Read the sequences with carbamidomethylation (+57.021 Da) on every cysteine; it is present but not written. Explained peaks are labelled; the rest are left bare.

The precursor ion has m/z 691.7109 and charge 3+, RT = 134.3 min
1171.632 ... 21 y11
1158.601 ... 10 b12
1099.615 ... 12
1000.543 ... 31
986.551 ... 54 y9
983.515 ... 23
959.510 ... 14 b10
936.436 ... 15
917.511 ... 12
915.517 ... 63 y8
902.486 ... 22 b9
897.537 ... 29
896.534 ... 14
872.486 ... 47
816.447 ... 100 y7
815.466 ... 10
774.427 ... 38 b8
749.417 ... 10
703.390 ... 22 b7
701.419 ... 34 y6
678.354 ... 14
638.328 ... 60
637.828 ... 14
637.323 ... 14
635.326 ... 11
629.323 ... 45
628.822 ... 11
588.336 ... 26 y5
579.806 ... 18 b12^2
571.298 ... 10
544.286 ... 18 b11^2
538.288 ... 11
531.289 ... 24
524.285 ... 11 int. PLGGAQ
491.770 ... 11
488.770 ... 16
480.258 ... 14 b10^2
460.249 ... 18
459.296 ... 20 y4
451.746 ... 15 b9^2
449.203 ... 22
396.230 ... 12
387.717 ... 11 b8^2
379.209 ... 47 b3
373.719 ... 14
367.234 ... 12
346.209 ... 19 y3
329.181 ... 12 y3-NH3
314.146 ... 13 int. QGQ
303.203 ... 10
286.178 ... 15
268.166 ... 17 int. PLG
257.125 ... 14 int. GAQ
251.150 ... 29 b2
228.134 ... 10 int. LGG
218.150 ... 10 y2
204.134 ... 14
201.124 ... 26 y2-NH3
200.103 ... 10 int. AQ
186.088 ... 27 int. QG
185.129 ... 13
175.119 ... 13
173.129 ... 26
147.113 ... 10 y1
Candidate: IHQPLGGAQGQAVDIEIQAK (very high, 99%)
Modifications: none
Calculated mass: 2072.1015 Da
Share of listed intensity explained: 55%
Measured neutral mass: 2072.111 Da
Peptide ends: one end was not made by the enzyme
Order not shown by the fragments: I1-H2, P4-G7

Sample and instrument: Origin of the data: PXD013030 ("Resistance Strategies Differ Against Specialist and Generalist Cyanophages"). Recorded for this sample: organism: Synechococcus; treatment: cyanophage infection. Protease used: trypsin. Instrument: Q Exactive; fragmentation: HCD.